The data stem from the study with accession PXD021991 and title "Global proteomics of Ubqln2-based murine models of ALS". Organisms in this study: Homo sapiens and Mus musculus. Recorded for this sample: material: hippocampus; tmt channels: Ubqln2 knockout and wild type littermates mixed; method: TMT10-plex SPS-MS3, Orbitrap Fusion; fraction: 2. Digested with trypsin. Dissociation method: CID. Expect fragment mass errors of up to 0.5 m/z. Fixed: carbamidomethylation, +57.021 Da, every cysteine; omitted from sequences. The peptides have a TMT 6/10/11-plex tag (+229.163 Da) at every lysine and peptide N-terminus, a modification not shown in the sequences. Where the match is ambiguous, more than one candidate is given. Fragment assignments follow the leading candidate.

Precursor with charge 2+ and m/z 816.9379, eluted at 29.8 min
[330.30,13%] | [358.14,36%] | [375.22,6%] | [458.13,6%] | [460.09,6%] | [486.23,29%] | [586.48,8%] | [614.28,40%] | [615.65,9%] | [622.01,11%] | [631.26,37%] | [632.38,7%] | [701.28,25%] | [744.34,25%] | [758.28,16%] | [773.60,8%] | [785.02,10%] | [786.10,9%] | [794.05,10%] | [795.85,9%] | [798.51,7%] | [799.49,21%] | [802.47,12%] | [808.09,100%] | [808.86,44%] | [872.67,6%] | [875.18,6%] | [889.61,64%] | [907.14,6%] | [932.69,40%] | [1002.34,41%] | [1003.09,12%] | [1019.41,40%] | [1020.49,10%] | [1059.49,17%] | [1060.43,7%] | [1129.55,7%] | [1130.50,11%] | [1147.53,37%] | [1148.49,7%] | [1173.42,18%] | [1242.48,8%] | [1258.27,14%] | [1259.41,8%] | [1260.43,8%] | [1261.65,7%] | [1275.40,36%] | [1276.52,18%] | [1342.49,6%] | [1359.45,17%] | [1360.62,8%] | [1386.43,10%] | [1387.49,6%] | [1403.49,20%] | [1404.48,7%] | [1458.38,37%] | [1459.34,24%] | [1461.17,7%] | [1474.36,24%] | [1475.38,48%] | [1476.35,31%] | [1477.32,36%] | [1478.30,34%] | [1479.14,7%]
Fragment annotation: 460.09 (y4) | 631.26 (y6 +GN) | 744.34 (y7 +L) | 1019.41 (y10 +SGM) | 1147.53 (y11 +Q) | 1275.40 (y12 +Q) | 358.14 (b1 +Q) | 486.23 (b2 +Q) | 614.28 (b3 +Q) | 701.28 (b4 +S) | 758.28 (b5 +G) | 1002.34 (b7 +ML) | 1059.49 (b8 +G) | 1173.42 (b9 +N) | 1129.55 (y11-H2O) | 1130.50 (y11-NH3) | 1242.48 (b10-H2O) | 1342.49 (b11-NH3) | 808.09 (precursor-H2O++) | 632.38 (y6 isotope) | 1020.49 (y10 isotope) | 1060.43 (b8 isotope) | 1148.49 (y11 isotope) | 1276.52 (y12 isotope)
Possible identities: {"QQQSGMLGNSVVR": 0.99}
Chemical formula: C64[13C]4H118N21[15N]O22S | Calculated mass: 1631.8616 Da | Precursor error: -0.2 ppm | Explained intensity: 47% | Bond coverage: 9 of 12 | Species: Mus musculus